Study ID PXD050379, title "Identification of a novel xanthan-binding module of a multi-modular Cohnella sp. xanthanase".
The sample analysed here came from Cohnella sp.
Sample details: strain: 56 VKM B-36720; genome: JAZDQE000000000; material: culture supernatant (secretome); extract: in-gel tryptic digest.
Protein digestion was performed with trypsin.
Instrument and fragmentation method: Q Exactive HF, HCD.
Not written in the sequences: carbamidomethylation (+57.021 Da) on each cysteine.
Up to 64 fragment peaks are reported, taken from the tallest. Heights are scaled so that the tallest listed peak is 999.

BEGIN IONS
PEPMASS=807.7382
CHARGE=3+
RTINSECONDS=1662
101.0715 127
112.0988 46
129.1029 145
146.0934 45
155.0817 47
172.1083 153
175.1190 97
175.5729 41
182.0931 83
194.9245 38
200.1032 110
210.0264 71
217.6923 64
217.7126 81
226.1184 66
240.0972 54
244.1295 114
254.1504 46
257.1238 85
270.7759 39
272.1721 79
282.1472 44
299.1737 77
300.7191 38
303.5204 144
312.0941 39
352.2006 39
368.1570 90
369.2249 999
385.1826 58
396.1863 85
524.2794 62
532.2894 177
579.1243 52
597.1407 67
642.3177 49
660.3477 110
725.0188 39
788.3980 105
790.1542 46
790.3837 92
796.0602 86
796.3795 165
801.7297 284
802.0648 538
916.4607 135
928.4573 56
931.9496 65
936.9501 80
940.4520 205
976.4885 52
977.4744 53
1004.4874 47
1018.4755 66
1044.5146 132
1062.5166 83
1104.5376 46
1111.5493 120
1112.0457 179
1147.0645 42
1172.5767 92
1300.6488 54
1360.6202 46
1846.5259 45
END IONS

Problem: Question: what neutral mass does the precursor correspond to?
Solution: In daltons, 2420.193, from (m/z − 1.00728) × 3.

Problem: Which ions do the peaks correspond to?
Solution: 175.1190 -> y1 +R; 272.1721 -> y2 +P; 369.2249 -> y3 +P; 532.2894 -> y4 +Y; 660.3477 -> y5 +Q; 788.3980 -> y6 +Q; 916.4607 -> y7 +Q; 1044.5146 -> y8 +Q; 1172.5767 -> y9 +Q; 1300.6488 -> y10 +Q; 940.4520 -> y15²⁺; 1004.4874 -> y16²⁺ +K; 1111.5493 -> y18²⁺ +VD; 1147.0645 -> y19²⁺ +A; 200.1032 -> b2 +QA; 299.1737 -> b3 +V; 352.2006 -> y3-NH3; 642.3177 -> y10-NH3²⁺; 931.9496 -> y15-NH3²⁺; 182.0931 -> b2-H2O; 282.1472 -> b3-NH3; 396.1863 -> b4-H2O; 524.2794 -> b5-H2O; 976.4885 -> b9-NH3; 1104.5376 -> b10-NH3; 936.9501 -> b16-NH3²⁺; 1018.4755 -> b17-NH3²⁺; 101.0715 -> a1; 172.1083 -> a2; 801.7297 -> p-H2O³⁺; 802.0648 -> p-NH3³⁺; 244.1295 -> DK internal; 257.1238 -> QQ internal; 385.1826 -> QQQ internal; 1112.0457 -> y18²⁺ isotope

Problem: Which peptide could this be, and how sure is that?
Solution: {"QAVDKPPEQQQQQQQQYPPR": 0.99}

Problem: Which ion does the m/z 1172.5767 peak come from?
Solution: That peak, m/z 1172.5767, is y9: the last 9 residues (QQQQQYPPR), charge 1+.

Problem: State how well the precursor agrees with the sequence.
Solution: Error in ppm: +3.9 (calculated m/z 807.7350).

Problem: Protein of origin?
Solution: S1 domain-containing RNA-binding protein (KB449_30880, A0ABT6TUB6, Cohnella hashimotonis), residues 75 to 94.